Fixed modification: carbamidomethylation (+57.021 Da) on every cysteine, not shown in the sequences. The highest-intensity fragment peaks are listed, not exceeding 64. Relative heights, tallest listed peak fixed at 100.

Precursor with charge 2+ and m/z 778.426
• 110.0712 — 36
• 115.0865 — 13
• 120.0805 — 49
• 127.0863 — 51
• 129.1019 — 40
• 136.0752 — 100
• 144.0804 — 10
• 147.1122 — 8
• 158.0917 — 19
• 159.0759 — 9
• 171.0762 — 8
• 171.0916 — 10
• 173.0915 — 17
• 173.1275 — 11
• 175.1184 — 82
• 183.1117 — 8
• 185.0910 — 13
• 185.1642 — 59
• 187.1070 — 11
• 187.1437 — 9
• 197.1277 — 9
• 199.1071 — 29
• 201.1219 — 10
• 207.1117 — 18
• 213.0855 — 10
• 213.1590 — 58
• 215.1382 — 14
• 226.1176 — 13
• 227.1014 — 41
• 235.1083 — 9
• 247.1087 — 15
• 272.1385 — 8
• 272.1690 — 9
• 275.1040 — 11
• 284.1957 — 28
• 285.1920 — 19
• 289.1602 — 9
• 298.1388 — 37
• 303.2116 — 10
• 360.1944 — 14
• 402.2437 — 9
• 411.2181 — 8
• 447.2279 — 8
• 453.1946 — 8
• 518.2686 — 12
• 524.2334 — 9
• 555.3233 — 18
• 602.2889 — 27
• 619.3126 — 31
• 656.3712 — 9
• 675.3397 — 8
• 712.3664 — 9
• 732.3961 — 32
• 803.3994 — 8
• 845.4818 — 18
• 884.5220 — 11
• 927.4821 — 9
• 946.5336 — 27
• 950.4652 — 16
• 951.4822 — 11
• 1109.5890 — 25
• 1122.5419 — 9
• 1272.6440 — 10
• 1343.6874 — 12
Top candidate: LVAYYTLITASGQR [99%]
Calculated mass: 1554.8406 Da
Matched intensity: 51%
Cleavages seen: 11 of 13
Observed mass: 1554.837 Da
Residues the ladder does not order: L1-V2, G12-Q13
Peak labels: Y immonium = 136.0752, y1-NH3 = 158.0917, int AS = 159.0759, int TA = 173.0915, y1 = 175.1184, a2 = 185.1642, int TL-CO = 187.1437, int TL-H2O = 197.1277, int AY-CO = 207.1117, b2 = 213.1590, int TL = 215.1382, int AY = 235.1083, b3 = 284.1957, y3 = 360.1944, y4 = 447.2279, y5 = 518.2686, y6-NH3 = 602.2889, y6 = 619.3126, y7 = 732.3961, y8 = 845.4818, y9 = 946.5336, y10 = 1109.5890, y11 = 1272.6440, y12 = 1343.6874

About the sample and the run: The sample was taken from Vicugna pacos. Conditions of this sample: material: follicular fluid; time: preovulatory (7-9 mm follicles). Proteins were digested with trypsin. Acquisition: HCD on Q Exactive.